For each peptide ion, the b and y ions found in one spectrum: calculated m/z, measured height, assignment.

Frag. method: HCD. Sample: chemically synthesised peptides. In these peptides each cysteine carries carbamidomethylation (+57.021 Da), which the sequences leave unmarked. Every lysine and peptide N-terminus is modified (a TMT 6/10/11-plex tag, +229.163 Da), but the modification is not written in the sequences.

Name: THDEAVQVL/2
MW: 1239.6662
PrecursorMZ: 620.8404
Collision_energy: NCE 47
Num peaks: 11
132.102 6 y(1)
231.170 3 y(2)
331.218 12 b(1)
356.677 100 b(4)++
392.195 57 b(5)++
468.277 21 b(2)
583.304 42 b(3)
712.346 39 b(4)
783.383 35 b(5)
882.452 7 b(6)
1010.510 1 b(7)

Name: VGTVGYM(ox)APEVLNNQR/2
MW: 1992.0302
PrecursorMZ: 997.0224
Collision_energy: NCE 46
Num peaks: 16
175.119 66 y(1)
303.178 27 y(2)
329.239 75 b(1)
386.260 78 b(2)
417.220 14 y(3)
487.308 100 b(3)
531.263 13 y(4)
586.376 38 b(4)
643.398 76 b(5)
743.416 26 y(6)
806.461 42 b(6)
872.458 4 y(7)
953.496 4 b(7)
969.511 19 y(8)
1024.533 3 b(8)
1040.548 12 y(9)

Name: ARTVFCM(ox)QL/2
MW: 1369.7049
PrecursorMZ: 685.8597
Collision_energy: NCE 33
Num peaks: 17
132.102 5 y(1)
260.160 24 y(2)
301.207 8 b(1)
329.216 8 b(4)++
402.750 10 b(5)++
407.196 11 y(3)
457.308 11 b(2)
482.765 37 b(6)++
556.283 58 b(7)++
558.356 6 b(3)
567.227 11 y(4)
620.312 100 b(8)++
657.424 19 b(4)
714.295 8 y(5)
804.493 29 b(5)
964.524 18 b(6)
1111.559 11 b(7)

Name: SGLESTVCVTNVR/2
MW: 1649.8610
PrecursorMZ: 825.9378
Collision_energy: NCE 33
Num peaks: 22
175.119 92 y(1)
274.187 25 y(2)
317.202 58 b(1)
374.224 33 b(2)
388.230 17 y(3)
487.308 33 b(3)
489.278 25 y(4)
588.346 33 y(5)
616.350 83 b(4)
703.382 25 b(5)
748.377 50 y(6)
804.430 100 b(6)
847.445 25 y(7)
903.498 58 b(7)
948.493 25 y(8)
1035.525 83 y(9)
1063.529 42 b(8)
1162.598 25 b(9)
1164.568 42 y(10)
1263.645 17 b(10)
1334.673 33 y(12)
1476.757 17 b(12)